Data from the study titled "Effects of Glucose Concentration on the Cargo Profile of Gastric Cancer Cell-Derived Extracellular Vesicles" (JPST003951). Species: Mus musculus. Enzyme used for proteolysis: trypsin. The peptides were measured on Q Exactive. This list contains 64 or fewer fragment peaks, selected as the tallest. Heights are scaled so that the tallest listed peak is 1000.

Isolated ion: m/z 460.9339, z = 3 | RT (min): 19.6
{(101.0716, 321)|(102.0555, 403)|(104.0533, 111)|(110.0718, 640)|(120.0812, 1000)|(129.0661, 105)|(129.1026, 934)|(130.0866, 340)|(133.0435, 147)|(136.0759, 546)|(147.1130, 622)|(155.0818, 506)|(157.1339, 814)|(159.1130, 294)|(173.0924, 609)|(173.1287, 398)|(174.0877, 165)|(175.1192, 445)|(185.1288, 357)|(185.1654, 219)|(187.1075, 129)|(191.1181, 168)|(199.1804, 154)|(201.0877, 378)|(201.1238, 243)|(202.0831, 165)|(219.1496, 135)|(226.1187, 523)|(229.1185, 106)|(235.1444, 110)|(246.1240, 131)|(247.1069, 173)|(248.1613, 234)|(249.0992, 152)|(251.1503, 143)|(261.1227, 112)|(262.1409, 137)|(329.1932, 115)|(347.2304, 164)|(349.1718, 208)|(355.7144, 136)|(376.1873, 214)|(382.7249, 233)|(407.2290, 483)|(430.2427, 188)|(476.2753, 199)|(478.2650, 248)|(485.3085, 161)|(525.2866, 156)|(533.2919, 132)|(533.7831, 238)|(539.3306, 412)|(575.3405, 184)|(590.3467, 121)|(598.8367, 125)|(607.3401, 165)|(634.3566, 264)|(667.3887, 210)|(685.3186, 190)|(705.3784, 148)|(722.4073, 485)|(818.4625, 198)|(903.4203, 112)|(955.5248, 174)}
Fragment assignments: y1 +K (147.1130), y2 +D (262.1409), y3 +S (349.1718), y5 +KI (590.3467), y6 +D (705.3784), y7 +L (818.4625), y8 +H (955.5248), y8^2+ (478.2650), y10^2+ +IQ (598.8367), y11^2+ +A (634.3566), b2 +IA (185.1288), y1-18 (129.1026), y1-17 (130.0866), y9-18^2+ (533.2919), y9-17^2+ (533.7831), a2 (157.1339), imm(Q) (101.0716), imm(H) (110.0718)
Peptide: IAIQHLDKISDK
Estimated confidence: secure, 99%
Formula: C61H105N17O19 | Monoisotopic mass: 1379.7773 Da | Bond coverage: 9 of 11 | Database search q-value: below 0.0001 | Protein: T-complex protein 1 subunit epsilon (Cct5, P80316) | Observed mass: 1379.780 Da